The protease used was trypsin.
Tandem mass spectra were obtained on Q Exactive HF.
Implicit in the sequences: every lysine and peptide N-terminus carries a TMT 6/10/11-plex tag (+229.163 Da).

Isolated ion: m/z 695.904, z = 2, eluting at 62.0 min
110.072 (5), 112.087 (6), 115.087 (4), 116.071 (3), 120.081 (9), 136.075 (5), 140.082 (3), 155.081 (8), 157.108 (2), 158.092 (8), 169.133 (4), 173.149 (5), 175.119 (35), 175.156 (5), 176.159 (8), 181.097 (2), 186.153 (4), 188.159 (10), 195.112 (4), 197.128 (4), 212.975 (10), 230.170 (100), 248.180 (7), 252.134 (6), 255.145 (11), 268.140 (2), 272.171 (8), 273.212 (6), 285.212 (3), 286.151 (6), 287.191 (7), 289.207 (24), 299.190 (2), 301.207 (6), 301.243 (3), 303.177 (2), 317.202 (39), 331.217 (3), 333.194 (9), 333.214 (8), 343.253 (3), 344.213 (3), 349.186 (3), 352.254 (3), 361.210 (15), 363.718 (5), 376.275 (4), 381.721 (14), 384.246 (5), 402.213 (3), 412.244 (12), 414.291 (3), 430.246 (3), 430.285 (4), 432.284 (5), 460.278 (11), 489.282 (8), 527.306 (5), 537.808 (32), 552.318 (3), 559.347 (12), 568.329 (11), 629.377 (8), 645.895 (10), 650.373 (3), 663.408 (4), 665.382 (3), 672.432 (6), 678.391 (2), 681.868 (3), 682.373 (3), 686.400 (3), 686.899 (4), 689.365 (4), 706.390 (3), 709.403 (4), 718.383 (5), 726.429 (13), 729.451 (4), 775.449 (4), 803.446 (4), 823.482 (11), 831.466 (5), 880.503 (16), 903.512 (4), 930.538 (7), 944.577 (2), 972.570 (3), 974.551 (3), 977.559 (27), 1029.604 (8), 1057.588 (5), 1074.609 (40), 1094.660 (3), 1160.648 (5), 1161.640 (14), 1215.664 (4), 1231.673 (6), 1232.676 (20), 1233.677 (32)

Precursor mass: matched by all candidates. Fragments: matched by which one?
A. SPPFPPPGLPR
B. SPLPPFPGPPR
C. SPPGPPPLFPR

Final answer: C, SPPGPPPLFPR.

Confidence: 99%
Assignments: [(112.087, "imm R-NH3"), (120.081, "imm F"), (157.108, "y1-H2O"), (158.092, "y1-NH3"), (175.119, "y1"), (230.170, "intact tag"), (252.134, "int(PPG)"), (255.145, "y2-NH3"), (272.171, "y2"), (289.207, "a1"), (317.202, "b1"), (349.186, "int(PPGP)"), (363.718, "y6^2"), (402.213, "y3-NH3"), (412.244, "y7^2"), (489.282, "y9^2"), (537.808, "y10^2"), (552.318, "int(PPPLF)"), (568.329, "b4"), (629.377, "y5"), (665.382, "b5"), (686.899, "p-H2O^2"), (709.403, "y6-NH3"), (726.429, "y6"), (823.482, "y7"), (880.503, "y8"), (944.577, "a8"), (972.570, "b8"), (977.559, "y9"), (1057.588, "y10-NH3"), (1074.609, "y10")]